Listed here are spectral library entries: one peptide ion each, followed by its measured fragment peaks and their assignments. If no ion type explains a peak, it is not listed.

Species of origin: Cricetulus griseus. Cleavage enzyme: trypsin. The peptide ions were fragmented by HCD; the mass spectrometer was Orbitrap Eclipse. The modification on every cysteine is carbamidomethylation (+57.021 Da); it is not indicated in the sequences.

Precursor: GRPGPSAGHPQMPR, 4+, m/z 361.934
[175.118, 45.26%] "y1"
[197.103, 20.65%] "b2-NH3"
[214.129, 20.01%] "b2"
[233.132, 7.22%] "b5²⁺"
[266.124, 8.26%] "int(AGH)"
[272.172, 10.23%] "y2"
[314.664, 32.55%] "y5²⁺"
[331.677, 7.49%] "b8-H2O²⁺"
[340.206, 9.65%] "a4"
[350.194, 10.46%] "b4-H2O"
[353.154, 8.43%] "int(SAGH)"
[368.203, 85.58%] "b4"
[403.213, 8.50%] "y3"
[447.224, 11.17%] "y8²⁺"
[490.741, 33.61%] "y9²⁺"
[531.274, 12.30%] "y4"
[628.320, 100.00%] "y5"
Est. probability: 0.99

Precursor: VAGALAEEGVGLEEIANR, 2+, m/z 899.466
[175.119, 33.24%] "y1"
[228.134, 36.24%] "b3"
[242.150, 14.87%] "int(GAL)"
[271.177, 17.77%] "a4"
[289.161, 14.31%] "y2"
[299.171, 41.11%] "b4"
[313.187, 39.47%] "int(AGAL)"
[360.198, 18.63%] "y3"
[412.256, 20.87%] "b5"
[473.287, 12.93%] "y4"
[602.324, 14.84%] "y5"
[731.370, 21.55%] "y6"
[844.460, 63.03%] "y7"
[901.468, 100.00%] "y8"
[1000.540, 20.59%] "y9"
[1057.558, 79.95%] "y10"
[1186.599, 61.10%] "y11"
[1315.644, 71.54%] "y12"
[1386.689, 76.22%] "y13"
[1499.763, 26.22%] "y14"
[1500.767, 27.69%] "y14 isotope"
Est. probability: 0.99

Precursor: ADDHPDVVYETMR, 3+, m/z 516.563
[175.119, 50.46%] "y1"
[407.205, 38.34%] "y3"
[439.153, 18.12%] "b4"
[536.249, 66.58%] "y4"
[699.303, 100.00%] "y5"
[722.303, 32.37%] "a7"
[750.302, 82.28%] "b7"
[849.370, 38.77%] "b8"
Est. probability: 0.99

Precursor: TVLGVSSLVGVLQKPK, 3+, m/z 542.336
[159.112, 14.18%] "int(VS-CO)"
[171.113, 9.50%] "int(LG)"
[173.128, 100.00%] "a2"
[185.164, 7.21%] "int(VL-CO)"
[187.108, 6.04%] "int(VS)"
[201.123, 39.09%] "b2"
[213.160, 5.36%] "int(VL)"
[242.150, 14.22%] "y4-NH3²⁺"
[244.165, 12.94%] "y2"
[257.161, 4.29%] "int(QK)"
[270.180, 5.69%] "int(VLG)"
[372.260, 5.10%] "y3"
[398.239, 4.64%] "int(GVLQ)"
[482.307, 3.83%] "y4-H2O"
[500.319, 4.48%] "y4"
[557.329, 5.34%] "b6"
[578.357, 9.94%] "y11²⁺"
[613.399, 11.29%] "y5"
[656.407, 14.09%] "y13²⁺"
[712.471, 5.04%] "y6"
[712.946, 22.78%] "y14²⁺"
[769.491, 38.77%] "y7"
[868.562, 19.67%] "y8"
[981.646, 4.82%] "y9"
[1068.670, 5.79%] "y10"
[1155.710, 5.05%] "y11"
Est. probability: 0.99